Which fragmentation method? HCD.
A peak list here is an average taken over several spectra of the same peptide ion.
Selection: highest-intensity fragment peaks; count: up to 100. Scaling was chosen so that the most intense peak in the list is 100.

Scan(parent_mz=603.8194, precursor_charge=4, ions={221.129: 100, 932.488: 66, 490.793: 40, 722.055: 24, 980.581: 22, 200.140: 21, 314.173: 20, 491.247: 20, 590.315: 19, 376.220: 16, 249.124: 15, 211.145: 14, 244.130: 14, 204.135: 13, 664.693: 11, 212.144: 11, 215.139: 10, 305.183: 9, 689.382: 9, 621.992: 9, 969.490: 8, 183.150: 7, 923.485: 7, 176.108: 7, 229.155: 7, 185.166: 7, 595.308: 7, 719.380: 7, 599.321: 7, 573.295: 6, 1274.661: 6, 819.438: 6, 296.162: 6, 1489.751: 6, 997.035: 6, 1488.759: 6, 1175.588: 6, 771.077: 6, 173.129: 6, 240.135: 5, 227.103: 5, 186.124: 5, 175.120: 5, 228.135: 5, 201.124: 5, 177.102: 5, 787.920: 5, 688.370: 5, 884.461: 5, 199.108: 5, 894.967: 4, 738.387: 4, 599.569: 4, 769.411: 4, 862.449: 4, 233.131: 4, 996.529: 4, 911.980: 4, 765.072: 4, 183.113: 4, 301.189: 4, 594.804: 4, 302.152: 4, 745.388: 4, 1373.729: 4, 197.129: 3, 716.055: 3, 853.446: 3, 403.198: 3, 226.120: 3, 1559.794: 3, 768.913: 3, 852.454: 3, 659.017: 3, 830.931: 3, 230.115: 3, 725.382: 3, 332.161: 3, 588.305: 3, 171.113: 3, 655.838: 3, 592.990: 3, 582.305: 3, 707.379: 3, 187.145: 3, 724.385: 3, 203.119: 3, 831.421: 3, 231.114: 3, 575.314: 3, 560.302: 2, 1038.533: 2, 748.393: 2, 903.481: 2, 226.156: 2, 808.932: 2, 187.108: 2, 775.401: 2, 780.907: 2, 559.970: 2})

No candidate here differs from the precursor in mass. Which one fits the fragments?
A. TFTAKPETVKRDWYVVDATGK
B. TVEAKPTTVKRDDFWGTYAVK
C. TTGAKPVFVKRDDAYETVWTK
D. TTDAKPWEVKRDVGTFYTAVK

Option A, TFTAKPETVKRDWYVVDATGK.

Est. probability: 99%
Peak annotations: 173.13 [internal TV-CO] | 183.11 [internal TV-H2O] | 186.12 [y2-H2O] | 187.11 [y2-NH3] | 199.11 [internal PE-CO] | 200.14 [internal AK] | 201.12 [internal TV] | 204.14 [y2] | 221.13 [a2] | 226.16 [internal KP] | 227.10 [internal PE] | 230.12 [internal ATG] | 231.11 [b2-H2O] | 249.12 [b2] | 301.19 [internal TAK] | 305.18 [y3] | 314.17 [internal VVD] | 332.16 [b3-H2O] | 376.22 [y4] | 403.20 [b4-H2O] | 491.25 [y5] | 573.30 [y6-NH3] | 590.32 [y6] | 599.32 [prec-H2O 4+] | 599.57 [prec-NH3 4+] | 621.99 [y16 3+] | 664.69 [y17 3+] | 688.37 [y18 3+] | 689.38 [y7] | 719.38 [y12 2+] | 722.06 [y19 3+] | 768.91 [y13 2+] | 769.41 [y13 2+ 13C] | 771.08 [y20 3+] | 775.40 [b7] | 780.91 [b13 2+] | 819.44 [y14 2+] | 852.45 [y8] | 853.45 [b14-H2O 2+] | 862.45 [b14 2+] | 911.98 [b15 2+] | 923.49 [y16-H2O 2+] | 932.49 [y16 2+] | 996.53 [y17 2+] | 997.04 [y17 2+ 13C] | 1038.53 [y9]